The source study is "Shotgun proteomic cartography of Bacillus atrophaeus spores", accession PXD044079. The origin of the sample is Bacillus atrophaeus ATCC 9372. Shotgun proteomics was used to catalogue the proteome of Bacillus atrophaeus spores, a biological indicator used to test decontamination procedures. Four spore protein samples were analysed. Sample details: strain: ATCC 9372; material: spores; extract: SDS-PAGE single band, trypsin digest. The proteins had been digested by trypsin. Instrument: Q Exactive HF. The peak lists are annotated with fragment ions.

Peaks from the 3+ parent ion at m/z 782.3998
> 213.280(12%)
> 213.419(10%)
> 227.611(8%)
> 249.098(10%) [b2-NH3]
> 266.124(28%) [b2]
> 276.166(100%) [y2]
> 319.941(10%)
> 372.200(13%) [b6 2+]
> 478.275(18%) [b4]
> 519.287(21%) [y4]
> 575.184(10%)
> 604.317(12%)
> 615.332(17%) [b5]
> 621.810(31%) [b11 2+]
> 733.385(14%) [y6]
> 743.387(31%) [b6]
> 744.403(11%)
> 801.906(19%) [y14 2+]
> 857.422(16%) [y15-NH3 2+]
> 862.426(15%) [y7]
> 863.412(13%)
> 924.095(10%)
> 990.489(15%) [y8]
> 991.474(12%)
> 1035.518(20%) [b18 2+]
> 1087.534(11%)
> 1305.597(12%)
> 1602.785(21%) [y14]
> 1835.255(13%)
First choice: HQVIHQPSLSDIQEVDKDTR (near certain, 99%)
PTMs: none
Molecular formula: C99H161N31O35
Error: +0.2 ppm
Explained intensity: 73%
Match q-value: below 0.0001
Protein's organism: Bacillus atrophaeus
Observed mass: 2344.178 Da